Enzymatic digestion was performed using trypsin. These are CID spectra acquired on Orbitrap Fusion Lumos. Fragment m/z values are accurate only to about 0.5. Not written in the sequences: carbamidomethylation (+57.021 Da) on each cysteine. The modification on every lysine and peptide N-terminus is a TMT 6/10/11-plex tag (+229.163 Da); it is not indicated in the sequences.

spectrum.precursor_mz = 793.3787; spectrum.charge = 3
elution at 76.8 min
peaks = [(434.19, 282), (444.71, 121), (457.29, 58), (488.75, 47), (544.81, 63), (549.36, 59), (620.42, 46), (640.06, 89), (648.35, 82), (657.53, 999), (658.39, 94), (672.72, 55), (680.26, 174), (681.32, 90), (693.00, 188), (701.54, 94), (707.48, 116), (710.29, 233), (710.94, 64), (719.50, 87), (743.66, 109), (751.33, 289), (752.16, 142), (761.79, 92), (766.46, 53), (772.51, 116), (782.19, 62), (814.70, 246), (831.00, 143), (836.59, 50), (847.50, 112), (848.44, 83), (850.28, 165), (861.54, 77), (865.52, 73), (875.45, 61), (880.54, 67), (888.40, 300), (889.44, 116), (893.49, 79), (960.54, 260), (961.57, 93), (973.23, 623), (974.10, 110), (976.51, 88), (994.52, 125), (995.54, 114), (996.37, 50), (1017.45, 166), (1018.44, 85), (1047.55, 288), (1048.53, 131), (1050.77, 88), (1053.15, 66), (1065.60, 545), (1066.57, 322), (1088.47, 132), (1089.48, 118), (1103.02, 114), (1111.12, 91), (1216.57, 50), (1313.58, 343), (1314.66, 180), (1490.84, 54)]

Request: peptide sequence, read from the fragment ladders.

Precursor (3+) at m/z 793.3787: neutral mass 2377.114 Da.

y ladder from the C-terminus, baseline water + proton = 19.018:
y 434.19: +415.17 = a gap that this step does not resolve
y 549.36: +115.17 = D
y 680.26: +130.90 = M
y 751.33: +71.07 = A
y 888.40: +137.07 = H
y 1017.45: +129.05 = E
y 1088.47: +71.02 = A
y 1216.57: +128.10 = Q
y 1313.58: +97.01 = P
What remains between the final y ion and the whole peptide (MH+)? 1064.54 = a gap that this step does not resolve

Start at 1.007 (a proton) and follow the b series from the N-terminus:
b2 457.29: +456.28 = a gap that fits A + R, or L/I + N, or Q + V, after taking off the terminal +229.16 (order open)
b3 620.42: +163.13 = Y
b4 707.48: +87.06 = S
b5 893.49: +186.01 = W
b6 994.52: +101.03 = T
b7 1065.60: +71.08 = A
b 1490.84: +425.24 = a gap that this step does not resolve

Putting the steps together: (456.28 Da)YSWTAPQAEHAMD(415.17 Da). This is not a full sequence.

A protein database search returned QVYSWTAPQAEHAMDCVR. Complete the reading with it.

[TMT6plex]-QV accounts for the 456.28 gap (calc. 456.290).
C[Carbamidomethyl]VR accounts for the 415.17 gap (calc. 415.200).
The peptide's calculated mass is 2377.115 Da.

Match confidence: 0.99
Matched peaks:
434.19	y3
444.71	y7++
457.29	b2
544.81	y9++
549.36	y4
620.42	b3
648.35	y11-H2O++
657.53	y11++
680.26	y5
693.00	y12++
707.48	b4
743.66	y13++
751.33	y6
752.16	y6 iso1
814.70	b12++
836.59	y14++
850.28	b13++
865.52	a5
875.45	b5-H2O
888.40	y7
889.44	y7 iso1
893.49	b5
973.23	b15++
976.51	b6-H2O
994.52	b6
1017.45	y8
1018.44	y8 iso1
1047.55	b7-H2O
1053.15	b16++
1065.60	b7
1066.57	b7 iso1
1088.47	y9
1216.57	y10
1313.58	y11
1314.66	y11 iso1
1490.84	b11